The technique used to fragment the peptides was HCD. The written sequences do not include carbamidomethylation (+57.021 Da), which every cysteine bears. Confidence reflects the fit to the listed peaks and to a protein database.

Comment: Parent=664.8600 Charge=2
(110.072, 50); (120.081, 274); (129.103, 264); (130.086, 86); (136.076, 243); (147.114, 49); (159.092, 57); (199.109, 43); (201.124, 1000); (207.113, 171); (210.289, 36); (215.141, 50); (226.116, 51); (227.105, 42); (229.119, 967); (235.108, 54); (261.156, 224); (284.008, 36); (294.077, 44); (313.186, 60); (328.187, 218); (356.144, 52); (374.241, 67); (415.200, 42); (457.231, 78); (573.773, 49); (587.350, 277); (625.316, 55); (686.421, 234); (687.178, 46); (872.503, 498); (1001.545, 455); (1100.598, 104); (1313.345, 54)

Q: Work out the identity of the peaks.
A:
147.114  y(1) +K
261.156  y(2) +N
374.241  y(3) +L
587.350  y(5) +NV
686.421  y(6) +V
872.503  y(7) +W
1001.545  y(8) +E
229.119  b(2) +DL
328.187  b(3) +V
457.231  b(4) +E
129.103  y(1)-18
130.086  y(1)-17
201.124  a(2)
313.186  internal VNV
415.200  internal VEW
159.092  immonium W

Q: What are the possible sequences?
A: DLVEWVNVLNK (90%)

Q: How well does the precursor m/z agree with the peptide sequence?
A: Calc. m/z 664.8641, error -6.1 ppm.

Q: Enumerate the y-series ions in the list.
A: y1, y2, y3, y5, y6, y7 and y8.

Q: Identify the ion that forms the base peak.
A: m/z 201.124 is labelled a(2), which refers to the first 2 residues (DL), charge 1+, minus CO.

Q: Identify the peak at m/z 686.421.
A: m/z 686.421 is y(6): the last 6 residues (VNVLNK), charge 1+.